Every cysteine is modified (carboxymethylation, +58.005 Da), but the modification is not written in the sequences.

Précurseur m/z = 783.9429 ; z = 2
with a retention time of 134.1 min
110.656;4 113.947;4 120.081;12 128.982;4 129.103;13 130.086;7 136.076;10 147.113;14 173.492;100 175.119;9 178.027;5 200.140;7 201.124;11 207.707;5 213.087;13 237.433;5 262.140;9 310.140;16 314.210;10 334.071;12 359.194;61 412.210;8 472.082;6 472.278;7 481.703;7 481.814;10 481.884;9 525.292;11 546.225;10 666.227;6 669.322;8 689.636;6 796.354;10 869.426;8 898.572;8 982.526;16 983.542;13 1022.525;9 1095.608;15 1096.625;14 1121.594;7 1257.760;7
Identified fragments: 147.113: y1 | 262.140: y2 | 359.194: y3 | 472.278: y4 | 898.572: y8 | 1257.760: y11 | 310.140: b3 | 669.322: b6 | 982.526: b9 | 1095.608: b10 | 129.103: y1-H2O | 130.086: y1-NH3 | 314.210: int SLL | 136.076: imm. Y
Leading candidate: PPDPYVSLLLLPDK
Assignment confidence: 98%
Modifications: none
Molecular formula: C75H119N15O21
Theoretical neutral mass: 1565.8705 Da
Mass error: +0.5 ppm
Explained intensity: 38%
Backbone bonds with an ion: 7 of 13
From protein: Extended synaptotagmin-1 (ESYT1, Q9BSJ8)
Taxon: Homo sapiens
Specificity: one end was not made by the enzyme
Stretches of unproven order: P1-D3, P4-V6, S7-L9

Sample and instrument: The origin of the sample is Homo sapiens. Sample conditions: material: immortalized podocytes, streptavidin pulldown; treatment: BioID bait Cdc42; genotype: wild type. Cleavage enzyme: trypsin. Mass spectrometer used: Orbitrap Fusion.